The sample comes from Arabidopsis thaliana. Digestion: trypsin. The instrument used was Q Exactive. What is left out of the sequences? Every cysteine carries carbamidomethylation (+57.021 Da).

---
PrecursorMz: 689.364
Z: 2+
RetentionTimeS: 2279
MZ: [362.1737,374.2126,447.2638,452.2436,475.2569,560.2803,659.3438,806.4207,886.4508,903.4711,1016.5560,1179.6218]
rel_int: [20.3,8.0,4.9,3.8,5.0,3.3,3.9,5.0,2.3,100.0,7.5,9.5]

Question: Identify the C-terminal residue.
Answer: It is arginine (R).

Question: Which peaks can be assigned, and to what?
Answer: 374.21 -> y4; 560.28 -> y6 +AD; 659.34 -> y7 +V; 806.42 -> y8 +F; 903.47 -> y9 +P; 452.24 -> y9++; 1016.56 -> y10 +I; 1179.62 -> y11 +Y; 362.17 -> b3 +TPY; 475.26 -> b4 +I; 886.45 -> y9-NH3; 447.26 -> a4

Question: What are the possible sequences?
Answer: {"TPYIPFVADAAGR": "99%"}

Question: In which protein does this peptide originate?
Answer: Protein TIC 20-II, chloroplastic (TIC20-II, O82251), residues 194 to 206.